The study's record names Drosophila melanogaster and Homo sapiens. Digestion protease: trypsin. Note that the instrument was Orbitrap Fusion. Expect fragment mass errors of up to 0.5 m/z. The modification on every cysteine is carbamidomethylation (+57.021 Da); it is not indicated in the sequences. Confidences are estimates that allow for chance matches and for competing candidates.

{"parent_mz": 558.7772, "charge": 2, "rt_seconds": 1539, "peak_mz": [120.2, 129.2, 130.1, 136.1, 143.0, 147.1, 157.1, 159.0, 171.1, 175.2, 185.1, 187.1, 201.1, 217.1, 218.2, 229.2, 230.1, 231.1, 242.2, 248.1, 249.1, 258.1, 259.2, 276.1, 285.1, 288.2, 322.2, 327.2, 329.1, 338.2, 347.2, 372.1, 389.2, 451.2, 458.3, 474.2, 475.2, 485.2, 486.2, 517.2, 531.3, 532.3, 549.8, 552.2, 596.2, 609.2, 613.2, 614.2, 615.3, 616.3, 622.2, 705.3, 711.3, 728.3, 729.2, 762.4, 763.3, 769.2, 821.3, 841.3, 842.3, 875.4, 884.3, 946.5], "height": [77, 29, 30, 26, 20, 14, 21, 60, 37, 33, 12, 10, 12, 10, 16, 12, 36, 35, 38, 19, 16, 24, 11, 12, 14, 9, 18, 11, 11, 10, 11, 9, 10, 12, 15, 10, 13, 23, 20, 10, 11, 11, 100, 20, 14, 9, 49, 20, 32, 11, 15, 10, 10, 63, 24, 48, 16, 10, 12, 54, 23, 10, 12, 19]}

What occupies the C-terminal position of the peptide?
Arginine, R.

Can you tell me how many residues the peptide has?
Residue count: 8.

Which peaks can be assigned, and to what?
120.2: F immonium, 136.1: Y immonium, 157.1: y1-H2O, 175.2: y1, 248.1: a2, 258.1: b2-H2O, 276.1: b2, 322.2: y2, 372.1: b3-NH3, 389.2: b3, 485.2: y3, 549.8: parent-H2O++, 596.2: y4-NH3, 613.2: y4, 711.3: y5-NH3, 728.3: y5, 729.2: y5 isotope, 841.3: y6, 842.3: y6 isotope

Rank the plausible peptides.
QFLDQYFR
Probability correct: 99%

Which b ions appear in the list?
b2 and b3.

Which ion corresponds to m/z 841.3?
m/z 841.3 is labelled y6, which refers to the last 6 residues (LDQYFR), charge 1+.